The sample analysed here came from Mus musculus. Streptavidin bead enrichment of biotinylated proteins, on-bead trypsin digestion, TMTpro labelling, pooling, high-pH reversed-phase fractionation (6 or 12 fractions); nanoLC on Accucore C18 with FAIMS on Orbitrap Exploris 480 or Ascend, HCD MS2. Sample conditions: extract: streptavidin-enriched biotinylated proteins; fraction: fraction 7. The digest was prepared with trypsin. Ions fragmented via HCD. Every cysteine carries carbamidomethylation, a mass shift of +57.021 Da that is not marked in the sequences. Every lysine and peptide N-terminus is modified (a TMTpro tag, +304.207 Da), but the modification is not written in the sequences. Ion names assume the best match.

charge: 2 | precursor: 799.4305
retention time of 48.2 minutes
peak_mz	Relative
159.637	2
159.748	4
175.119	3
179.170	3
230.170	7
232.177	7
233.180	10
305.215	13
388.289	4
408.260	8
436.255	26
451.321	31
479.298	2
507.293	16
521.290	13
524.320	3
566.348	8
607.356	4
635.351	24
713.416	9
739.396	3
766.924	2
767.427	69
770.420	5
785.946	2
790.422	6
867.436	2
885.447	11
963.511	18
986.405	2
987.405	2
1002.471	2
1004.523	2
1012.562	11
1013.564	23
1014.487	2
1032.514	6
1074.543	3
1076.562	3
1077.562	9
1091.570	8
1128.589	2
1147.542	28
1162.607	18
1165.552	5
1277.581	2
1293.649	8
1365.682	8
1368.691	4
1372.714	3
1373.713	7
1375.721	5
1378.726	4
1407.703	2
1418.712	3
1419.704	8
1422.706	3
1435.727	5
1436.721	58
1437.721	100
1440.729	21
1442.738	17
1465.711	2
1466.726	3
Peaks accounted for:
- 305.215: tag ion
- 408.260: a1
- 436.255: b1
- 451.321: y1
- 479.298: a2
- 507.293: b2
- 566.348: y2
- 607.356: a3
- 635.351: b3
- 713.416: y3
- 790.422: parent-H2O 2+
- 867.436: b5-H2O
- 885.447: b5
- 963.511: y5
- 1004.523: a6
- 1032.514: b6
- 1074.543: y6-NH3
- 1091.570: y6
- 1147.542: b7
- 1162.607: y7
Interpretation: MAQYSFDK - high
Modifications: only the fixed ones
Formula: C60[13C]14H114N12[15N]4O20S
Calculated mass: 1596.8467 Da
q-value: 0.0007
Organism: Mus musculus
Precursor neutral mass: 1596.846 Da
Residues the ladder does not order: Y4-S5